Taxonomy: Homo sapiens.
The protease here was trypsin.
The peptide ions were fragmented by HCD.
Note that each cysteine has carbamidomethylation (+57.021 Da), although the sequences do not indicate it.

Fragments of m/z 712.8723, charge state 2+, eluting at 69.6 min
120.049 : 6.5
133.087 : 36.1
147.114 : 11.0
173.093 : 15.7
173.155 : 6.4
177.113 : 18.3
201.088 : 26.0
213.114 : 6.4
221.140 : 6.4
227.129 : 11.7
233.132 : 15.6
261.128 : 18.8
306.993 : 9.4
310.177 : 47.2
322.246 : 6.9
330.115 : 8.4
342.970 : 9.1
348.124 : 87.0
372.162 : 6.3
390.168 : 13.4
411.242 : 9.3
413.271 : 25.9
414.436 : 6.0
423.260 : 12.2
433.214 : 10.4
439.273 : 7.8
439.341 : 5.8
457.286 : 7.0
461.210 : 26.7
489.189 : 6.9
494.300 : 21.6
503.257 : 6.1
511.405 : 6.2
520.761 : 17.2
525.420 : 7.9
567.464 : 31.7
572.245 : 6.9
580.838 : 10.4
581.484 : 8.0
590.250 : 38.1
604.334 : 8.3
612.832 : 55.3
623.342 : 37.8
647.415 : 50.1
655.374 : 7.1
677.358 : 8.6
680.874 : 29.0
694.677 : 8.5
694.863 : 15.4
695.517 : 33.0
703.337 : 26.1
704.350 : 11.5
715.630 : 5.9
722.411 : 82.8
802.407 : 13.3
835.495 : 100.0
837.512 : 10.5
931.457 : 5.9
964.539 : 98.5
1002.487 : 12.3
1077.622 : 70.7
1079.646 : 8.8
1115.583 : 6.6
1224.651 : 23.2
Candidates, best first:
1. SEMLEIVQ[Deamidated]AIYK: almost certain, 99%
PTMs: deamidation on Q8
Formula: C64H105N13O21S
Error: +2.2 ppm
Bond coverage: 9 of 11
Protein match: Hippocalcin-like protein 1 (HPCAL1, P37235)
Protein's organism: Homo sapiens
Precursor neutral mass: 1423.730 Da
Order taken from the database: S1-M3
Fragment matches:
120.049 : 6.5 "none"
133.087 : 36.1 "none"
147.114 : 11.0 "y1"
173.093 : 15.7 "Q[Deamidated]A-CO internal"
173.155 : 6.4 "none"
177.113 : 18.3 "none"
201.088 : 26.0 "Q[Deamidated]A internal"
213.114 : 6.4 "none"
221.140 : 6.4 "none"
227.129 : 11.7 "none"
233.132 : 15.6 "none"
261.128 : 18.8 "none"
306.993 : 9.4 "none"
310.177 : 47.2 "y2"
322.246 : 6.9 "none"
330.115 : 8.4 "b3-H2O"
342.970 : 9.1 "none"
348.124 : 87.0 "b3"
372.162 : 6.3 "none"
390.168 : 13.4 "none"
411.242 : 9.3 "none"
413.271 : 25.9 "none"
414.436 : 6.0 "none"
423.260 : 12.2 "y3"
433.214 : 10.4 "a4"
439.273 : 7.8 "none"
439.341 : 5.8 "none"
457.286 : 7.0 "none"
461.210 : 26.7 "b4"
489.189 : 6.9 "none"
494.300 : 21.6 "y4"
503.257 : 6.1 "none"
511.405 : 6.2 "none"
520.761 : 17.2 "none"
525.420 : 7.9 "none"
567.464 : 31.7 "none"
572.245 : 6.9 "b5-H2O"
580.838 : 10.4 "none"
581.484 : 8.0 "none"
590.250 : 38.1 "b5"
604.334 : 8.3 "none"
612.832 : 55.3 "none"
623.342 : 37.8 "y5"
647.415 : 50.1 "none"
655.374 : 7.1 "none"
677.358 : 8.6 "none"
680.874 : 29.0 "none"
694.677 : 8.5 "none"
694.863 : 15.4 "none"
695.517 : 33.0 "none"
703.337 : 26.1 "b6"
704.350 : 11.5 "none"
715.630 : 5.9 "none"
722.411 : 82.8 "y6"
802.407 : 13.3 "b7"
835.495 : 100.0 "y7"
837.512 : 10.5 "none"
931.457 : 5.9 "b8"
964.539 : 98.5 "y8"
1002.487 : 12.3 "b9"
1077.622 : 70.7 "y9"
1079.646 : 8.8 "none"
1115.583 : 6.6 "none"
1224.651 : 23.2 "none"